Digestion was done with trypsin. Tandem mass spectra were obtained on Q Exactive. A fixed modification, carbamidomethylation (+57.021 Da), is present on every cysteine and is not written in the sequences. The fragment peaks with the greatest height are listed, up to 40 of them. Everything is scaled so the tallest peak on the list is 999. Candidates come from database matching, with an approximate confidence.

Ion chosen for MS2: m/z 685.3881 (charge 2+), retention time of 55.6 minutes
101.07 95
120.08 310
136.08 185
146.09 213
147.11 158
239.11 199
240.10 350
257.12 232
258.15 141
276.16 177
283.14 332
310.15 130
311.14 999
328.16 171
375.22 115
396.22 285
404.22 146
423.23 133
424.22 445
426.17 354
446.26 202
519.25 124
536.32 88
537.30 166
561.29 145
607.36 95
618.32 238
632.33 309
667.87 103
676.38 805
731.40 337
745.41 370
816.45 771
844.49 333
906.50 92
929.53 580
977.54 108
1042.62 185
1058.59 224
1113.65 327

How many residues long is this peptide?
13 residues.

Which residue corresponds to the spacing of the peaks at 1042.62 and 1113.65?
Difference 71.03, in line with alanine (A) (residue mass 71.04).

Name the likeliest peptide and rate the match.
QQALLALADAVEK, probability 0.99

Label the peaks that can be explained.
311.14 is b3-NH3, 676.38 is parent-H2O^2, 816.45 is y8, 929.53 is y9, 424.22 is b4-NH3, 745.41 is y7, 240.10 is b2-NH3, 1113.65 is y11, 632.33 is y6, 257.12 is b2, 446.26 is y4, 239.11 is b2-H2O, 1042.62 is y10, 276.16 is y2, 328.16 is b3, 537.30 is b5-NH3, 147.11 is y1, 561.29 is y5, 258.15 is y2-H2O, 423.23 is b4-H2O, 310.15 is b3-H2O, 375.22 is y3, 977.54 is b10-H2O, 101.07 is a1, 607.36 is b6-H2O, 906.50 is b9-H2O, 536.32 is b5-H2O

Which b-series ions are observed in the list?
b2 and b3.

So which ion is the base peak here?
The ion at m/z 311.14 is b3-NH3, corresponding to the first 3 residues (QQA), charge 1+ after loss of ammonia.

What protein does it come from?
Salicylaldehyde dehydrogenase (GPY51_03970, A0A6L9JIT4), residues 68 to 80.

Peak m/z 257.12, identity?
Identity of m/z 257.12: b2 - the first 2 residues (QQ), charge 1+.